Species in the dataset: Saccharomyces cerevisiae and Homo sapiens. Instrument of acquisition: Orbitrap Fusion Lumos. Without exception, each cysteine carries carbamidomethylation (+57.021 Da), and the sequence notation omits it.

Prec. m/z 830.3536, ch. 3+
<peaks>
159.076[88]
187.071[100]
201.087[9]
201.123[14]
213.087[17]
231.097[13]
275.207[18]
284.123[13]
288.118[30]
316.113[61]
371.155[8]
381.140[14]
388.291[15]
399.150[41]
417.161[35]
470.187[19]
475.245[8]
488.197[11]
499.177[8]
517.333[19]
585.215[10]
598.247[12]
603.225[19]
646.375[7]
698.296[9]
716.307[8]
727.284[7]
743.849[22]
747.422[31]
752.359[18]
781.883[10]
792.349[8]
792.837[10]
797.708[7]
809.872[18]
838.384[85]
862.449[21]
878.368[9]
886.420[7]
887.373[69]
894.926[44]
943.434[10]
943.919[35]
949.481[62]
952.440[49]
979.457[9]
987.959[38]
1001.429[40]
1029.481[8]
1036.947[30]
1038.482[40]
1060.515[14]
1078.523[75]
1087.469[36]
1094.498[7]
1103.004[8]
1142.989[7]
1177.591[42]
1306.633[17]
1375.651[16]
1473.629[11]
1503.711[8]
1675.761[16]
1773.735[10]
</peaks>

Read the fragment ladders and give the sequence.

The neutral mass calculated from the precursor m/z 830.3536 and charge 3+ is 2488.039 Da.

y series (read from the C-terminus; start 19.018, water plus a proton):
y2 275.207: +256.189 = possibly K + K
y3 388.291: +113.084 = L/I
y4 517.333: +129.042 = E
y5 646.375: +129.042 = E
y6 747.422: +101.047 = T
y7 862.449: +115.027 = D
y8 949.481: +87.032 = S
y9 1078.523: +129.042 = E
y10 1177.591: +99.068 = V
y11 1306.633: +129.042 = E
y12 1473.629: +166.996 = S(+79.97)
y ion 1773.735: +300.106 = a gap consistent with H + Y, or N + W
The gap from the last y ion to the whole peptide (MH+) is 715.31, which corresponds to a stretch of undetermined residues

With a proton (1.007) as the starting point, the b ladder from the N-terminus reads:
b ion 187.071: +186.064 = a gap consistent with W, or A + D, or E + G
b ion 316.113: +129.042 = E
b ion 417.161: +101.048 = T
b ion 488.197: +71.036 = A
b ion 603.225: +115.028 = D
b ion 716.307: +113.082 = L/I

That gives [186.064 Da]ETADL[300.106 Da]S[Phospho]EVESDTEEL[256.189 Da]; these steps do not settle the rest. L stands for leucine or isoleucine, which have the same mass.

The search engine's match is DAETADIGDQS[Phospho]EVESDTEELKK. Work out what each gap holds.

Gap 186.064 -> DA (186.064)
Gap 300.106 -> GDQ (300.107)
Gap 256.189 -> KK (256.190)
Its calculated mass is 2488.038 Da, and the precursor gives 2488.039.

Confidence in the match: 0.99
Interpreted peaks: a2 159.076 | b2 187.071 | int. AE 201.087 | int. ET-H2O 213.087 | int. ET 231.097 | y2 275.207 | a3 288.118 | b3 316.113 | y3 388.291 | b4-H2O 399.150 | b4 417.161 | b5-H2O 470.187 | y8^2 475.245 | b5 488.197 | y4 517.333 | b6-H2O 585.215 | b6 603.225 | y5 646.375 | b7-H2O 698.296 | b7 716.307 | y6 747.422 | y13-H3PO4^2 752.359 | y13-H2O^2 792.349 | y13-NH3^2 792.837 | y14-H3PO4^2 809.872 | y15-H3PO4^2 838.384 | y7 862.449 | y15-H2O^2 878.368 | y15^2 887.373 | y16-H3PO4^2 894.926 | y16^2 943.919 | y8 949.481 | y17-H3PO4^2 952.440 | y18-H3PO4^2 987.959 | y17^2 1001.429 | y18^2 1036.947 | y19-H3PO4^2 1038.482 | y9-H2O 1060.515 | y9 1078.523 | y19^2 1087.469 | y20-H3PO4^2 1103.004 | y20-H2O^2 1142.989 | y10 1177.591 | y11 1306.633 | y12-H3PO4 1375.651 | y12 1473.629 | y13-H3PO4 1503.711 | y15-H3PO4 1675.761 | y15 1773.735